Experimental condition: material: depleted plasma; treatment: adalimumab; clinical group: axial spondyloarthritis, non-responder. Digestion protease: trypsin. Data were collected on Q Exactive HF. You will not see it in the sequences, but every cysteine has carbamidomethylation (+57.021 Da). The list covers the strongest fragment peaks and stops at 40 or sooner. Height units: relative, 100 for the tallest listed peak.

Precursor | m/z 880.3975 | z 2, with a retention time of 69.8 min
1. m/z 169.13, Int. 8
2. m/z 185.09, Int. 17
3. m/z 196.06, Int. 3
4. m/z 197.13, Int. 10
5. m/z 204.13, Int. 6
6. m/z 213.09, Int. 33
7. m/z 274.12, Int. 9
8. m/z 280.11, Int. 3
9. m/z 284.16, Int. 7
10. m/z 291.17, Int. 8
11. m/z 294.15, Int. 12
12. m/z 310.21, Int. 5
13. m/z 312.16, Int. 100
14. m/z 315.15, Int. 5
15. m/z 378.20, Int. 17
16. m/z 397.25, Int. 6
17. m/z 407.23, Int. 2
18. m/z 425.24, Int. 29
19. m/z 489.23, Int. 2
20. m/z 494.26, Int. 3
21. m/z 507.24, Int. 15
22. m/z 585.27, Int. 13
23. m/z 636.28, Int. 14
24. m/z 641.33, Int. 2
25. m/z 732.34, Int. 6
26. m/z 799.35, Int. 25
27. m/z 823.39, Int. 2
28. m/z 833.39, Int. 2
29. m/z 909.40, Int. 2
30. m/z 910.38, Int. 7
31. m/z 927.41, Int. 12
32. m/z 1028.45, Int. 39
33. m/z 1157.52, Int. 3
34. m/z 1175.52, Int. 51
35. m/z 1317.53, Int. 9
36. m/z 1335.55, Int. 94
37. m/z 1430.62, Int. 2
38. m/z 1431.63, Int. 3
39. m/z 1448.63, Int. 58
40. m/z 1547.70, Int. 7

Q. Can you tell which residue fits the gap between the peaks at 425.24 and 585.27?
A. The two peaks differ by 160.03; this matches cysteine (C) with carbamidomethylation, residue mass 160.03.

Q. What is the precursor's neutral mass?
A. The expression (m/z − 1.00728) × 2 evaluates to 1758.780 Da.

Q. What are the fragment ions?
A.
| m/z | ion |
|---|---|
| 204.13 | y2 +GK |
| 291.17 | y3 +S |
| 378.20 | y4 +S |
| 507.24 | y5 +E |
| 636.28 | y6 +E |
| 799.35 | y7 +Y |
| 927.41 | y8 +Q |
| 1028.45 | y9 +T |
| 1175.52 | y10 +F |
| 1335.55 | y11 +C |
| 1448.63 | y12 +L |
| 1547.70 | y13 +V |
| 213.09 | b2 +DP |
| 312.16 | b3 +V |
| 425.24 | b4 +L |
| 585.27 | b5 +C |
| 732.34 | b6 +F |
| 833.39 | b7 +T |
| 489.23 | y5-H2O |
| 909.40 | y8-H2O |
| 910.38 | y8-NH3 |
| 1317.53 | y11-H2O |
| 1430.62 | y12-H2O |
| 294.15 | b3-H2O |
| 407.23 | b4-H2O |
| 185.09 | a2 |
| 284.16 | a3 |
| 397.25 | a4 |
| 169.13 | internal PV-CO |
| 197.13 | internal PV |
| 274.12 | internal LC |
| 310.21 | internal PVL |
| 1431.63 | y12-H2O iso1 |

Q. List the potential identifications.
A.
1. DPVLCFTQYEESSGK - 99%